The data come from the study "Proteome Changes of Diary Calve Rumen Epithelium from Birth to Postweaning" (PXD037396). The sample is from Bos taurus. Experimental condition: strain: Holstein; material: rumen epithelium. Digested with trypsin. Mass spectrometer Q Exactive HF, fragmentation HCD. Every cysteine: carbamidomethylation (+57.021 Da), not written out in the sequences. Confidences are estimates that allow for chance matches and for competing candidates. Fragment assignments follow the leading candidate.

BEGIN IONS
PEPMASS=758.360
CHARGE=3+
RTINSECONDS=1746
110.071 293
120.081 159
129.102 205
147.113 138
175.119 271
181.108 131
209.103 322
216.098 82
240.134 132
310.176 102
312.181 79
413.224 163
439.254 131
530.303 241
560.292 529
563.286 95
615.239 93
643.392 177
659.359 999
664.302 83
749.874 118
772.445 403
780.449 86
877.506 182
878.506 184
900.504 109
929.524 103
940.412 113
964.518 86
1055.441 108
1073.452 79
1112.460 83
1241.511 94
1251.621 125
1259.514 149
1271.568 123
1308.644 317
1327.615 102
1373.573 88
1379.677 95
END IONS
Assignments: 175.119: y1 +R; 312.181: y2 +H; 413.224: y3 +T; 560.292: y4 +F; 659.359: y5 +V; 772.445: y6 +I; 900.504: y7 +Q; 1073.452: b9; 1259.514: b11 +GE; 749.874: y13-NH3++; 940.412: b8-H2O; 1055.441: b9-H2O; 1112.460: b10-H2O; 1241.511: b11-H2O; 110.071: imm H; 120.081: imm F
Candidates:
1. ESFQEHTVDGENQIVFTHR [high]
Modified residues: none
Elemental formula: C98H145N29O34
Calculated monoisotopic mass: 2272.0509 Da
Share of listed intensity explained: 52%
Backbone bonds with an ion: 9 of 18
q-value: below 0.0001
From protein: Tenascin (TNC, F1MRZ6)
Residues: 85-103
Species: Bos taurus
Another precursor seems to contribute: HAGPPFYVTDGEVK, 2+, precursor 758.87. Ions: 147.113: y1; 209.103: b2; 1251.621: y11; 1271.568: b12; 1308.644: y12; 1379.677: y13